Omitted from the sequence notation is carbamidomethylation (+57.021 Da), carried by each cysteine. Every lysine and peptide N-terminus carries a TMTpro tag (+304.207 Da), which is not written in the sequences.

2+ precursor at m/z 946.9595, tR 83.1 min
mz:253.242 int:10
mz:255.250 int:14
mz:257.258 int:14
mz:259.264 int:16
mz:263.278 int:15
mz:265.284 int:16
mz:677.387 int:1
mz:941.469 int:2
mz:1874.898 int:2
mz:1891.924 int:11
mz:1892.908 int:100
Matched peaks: {"941.469": "y6", "677.387": "b3", "1892.908": "prec"}
Proposed sequence: SWVCDGSADCK - 0.60

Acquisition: Sample origin: Cricetulus griseus. The sample: run type: fraction series; strain: CHO-K1 GS; material: cells; extract: tryptic peptides, high pH reversed-phase fraction; fraction: fraction 3. Digestion was done with trypsin. Mass spectrometer: timsTOF Pro.